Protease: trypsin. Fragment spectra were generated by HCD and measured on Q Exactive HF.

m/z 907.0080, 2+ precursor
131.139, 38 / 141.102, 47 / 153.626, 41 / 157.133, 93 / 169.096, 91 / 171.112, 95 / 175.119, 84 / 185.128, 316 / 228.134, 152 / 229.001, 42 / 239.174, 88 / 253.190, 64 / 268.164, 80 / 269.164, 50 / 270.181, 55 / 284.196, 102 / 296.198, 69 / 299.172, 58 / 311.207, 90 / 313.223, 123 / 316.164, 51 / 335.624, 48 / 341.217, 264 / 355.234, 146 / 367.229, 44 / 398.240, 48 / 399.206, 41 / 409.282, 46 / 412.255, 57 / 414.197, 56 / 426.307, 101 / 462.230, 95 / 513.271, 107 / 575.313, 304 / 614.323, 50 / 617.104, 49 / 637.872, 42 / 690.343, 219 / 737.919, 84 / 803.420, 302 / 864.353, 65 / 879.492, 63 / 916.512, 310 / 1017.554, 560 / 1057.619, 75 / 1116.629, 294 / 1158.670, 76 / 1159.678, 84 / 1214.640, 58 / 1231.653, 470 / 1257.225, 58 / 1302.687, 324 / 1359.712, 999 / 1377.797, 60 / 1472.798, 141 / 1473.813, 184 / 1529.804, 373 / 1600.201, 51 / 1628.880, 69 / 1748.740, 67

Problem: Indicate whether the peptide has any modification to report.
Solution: No, none.

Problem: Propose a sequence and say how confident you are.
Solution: IAVGLGADVTIIDLSAER - very strong, 99%

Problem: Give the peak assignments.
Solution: 157.133 [a2], 171.112 [int AV], 175.119 [y1], 185.128 [b2], 228.134 [int AVG], 270.181 [int VGL], 284.196 [b3], 299.172 [int GLGA], 313.223 [a4], 341.217 [b4], 462.230 [y4], 575.313 [y5], 690.343 [y6], 803.420 [y7], 879.492 [b10-H2O], 916.512 [y8], 1017.554 [y9], 1116.629 [y10], 1231.653 [y11], 1302.687 [y12], 1359.712 [y13], 1472.798 [y14], 1473.813 [y14 M+1], 1529.804 [y15], 1628.880 [y16]

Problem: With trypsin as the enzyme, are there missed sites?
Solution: Zero missed sites.

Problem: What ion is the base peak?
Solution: The peak at m/z 1359.712 belongs to y13, i.e. the last 13 residues (GADVTIIDLSAER), charge 1+.

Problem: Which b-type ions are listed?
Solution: b2, b3 and b4.